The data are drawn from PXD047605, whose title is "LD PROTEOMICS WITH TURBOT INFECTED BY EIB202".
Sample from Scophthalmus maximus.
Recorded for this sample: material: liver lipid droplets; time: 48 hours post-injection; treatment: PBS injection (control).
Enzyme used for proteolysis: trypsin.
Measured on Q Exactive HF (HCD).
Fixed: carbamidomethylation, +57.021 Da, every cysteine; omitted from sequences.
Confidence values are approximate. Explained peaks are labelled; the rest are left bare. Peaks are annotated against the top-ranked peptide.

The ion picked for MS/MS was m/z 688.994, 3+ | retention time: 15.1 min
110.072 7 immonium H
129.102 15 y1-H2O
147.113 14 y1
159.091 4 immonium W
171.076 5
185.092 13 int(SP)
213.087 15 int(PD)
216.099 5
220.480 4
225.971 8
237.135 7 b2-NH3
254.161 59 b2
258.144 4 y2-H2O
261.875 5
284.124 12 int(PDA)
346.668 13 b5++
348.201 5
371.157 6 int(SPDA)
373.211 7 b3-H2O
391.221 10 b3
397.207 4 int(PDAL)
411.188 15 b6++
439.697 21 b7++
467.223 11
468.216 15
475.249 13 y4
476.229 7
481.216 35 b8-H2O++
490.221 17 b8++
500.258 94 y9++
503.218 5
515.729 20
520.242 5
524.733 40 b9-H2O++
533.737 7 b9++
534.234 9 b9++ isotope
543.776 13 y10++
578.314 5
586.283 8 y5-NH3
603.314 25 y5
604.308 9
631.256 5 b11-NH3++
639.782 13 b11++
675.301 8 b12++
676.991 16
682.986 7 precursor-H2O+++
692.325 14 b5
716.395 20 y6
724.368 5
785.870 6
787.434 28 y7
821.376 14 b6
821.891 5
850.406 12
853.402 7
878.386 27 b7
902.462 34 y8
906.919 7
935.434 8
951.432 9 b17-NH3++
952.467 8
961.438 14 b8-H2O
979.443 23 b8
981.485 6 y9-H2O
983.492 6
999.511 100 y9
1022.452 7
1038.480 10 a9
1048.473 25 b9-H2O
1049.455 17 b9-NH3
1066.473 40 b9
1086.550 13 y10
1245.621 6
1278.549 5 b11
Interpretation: RPHWDEGTSPDALQQAEK (0.99)
Formula: C88H133N27O31; Calculated mass: 2063.9661 Da; Intensity explained: 82%; Backbone bonds with an ion: 13 of 17; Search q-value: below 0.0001